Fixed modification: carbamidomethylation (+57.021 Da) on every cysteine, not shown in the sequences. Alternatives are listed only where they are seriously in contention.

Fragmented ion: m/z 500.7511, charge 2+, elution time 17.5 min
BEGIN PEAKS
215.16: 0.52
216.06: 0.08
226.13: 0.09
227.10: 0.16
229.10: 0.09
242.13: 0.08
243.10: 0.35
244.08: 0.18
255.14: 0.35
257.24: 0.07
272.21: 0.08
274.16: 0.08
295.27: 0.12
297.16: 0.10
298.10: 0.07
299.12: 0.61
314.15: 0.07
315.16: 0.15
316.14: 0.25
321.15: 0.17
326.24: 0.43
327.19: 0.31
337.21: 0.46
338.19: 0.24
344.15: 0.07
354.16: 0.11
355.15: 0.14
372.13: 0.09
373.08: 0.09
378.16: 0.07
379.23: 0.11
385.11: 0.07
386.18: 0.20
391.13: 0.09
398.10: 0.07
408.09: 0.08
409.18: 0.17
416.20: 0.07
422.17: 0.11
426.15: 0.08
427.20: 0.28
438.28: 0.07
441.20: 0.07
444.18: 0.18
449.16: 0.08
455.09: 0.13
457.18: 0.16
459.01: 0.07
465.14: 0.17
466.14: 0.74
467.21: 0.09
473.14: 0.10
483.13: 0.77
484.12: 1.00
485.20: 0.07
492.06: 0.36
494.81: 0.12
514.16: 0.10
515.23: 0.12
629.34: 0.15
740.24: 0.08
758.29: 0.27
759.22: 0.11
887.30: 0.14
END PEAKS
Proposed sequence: LEENAKPAE
Probability correct: 99%
PTMs: none
Intensity explained: 27%
Bond coverage: 6 of 8
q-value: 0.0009
Taxon: Bacillus subtilis
Observed mass: 999.488 Da
Order not fixed by the main ion series: P7-E9
Peak assignments: a2 = 215.16, precursor-18^2+ = 492.06, b2 = 243.10, y4-17 or b8^2+ = 427.20, y7 = 758.29, y3 = 316.14, y4 = 444.18, y6 = 629.34, y6^2+ = 315.16, y8 = 887.30, y5 = 515.23, b3-18 = 354.16, y7 isotope = 759.22, b3 = 372.13, y7-18 = 740.24, y4-18 = 426.15, a3 = 344.15

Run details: Sample organism: Bacillus subtilis subsp. subtilis NCIB 3610 = ATCC 6051 = DSM 10. Conditions of this sample: strain: NCIB 3610; material: pellicle biofilm cells; time: 28 h. Digestion protease: trypsin. These are HCD spectra. Fragments were measured at unit resolution, so match them within 0.5 m/z.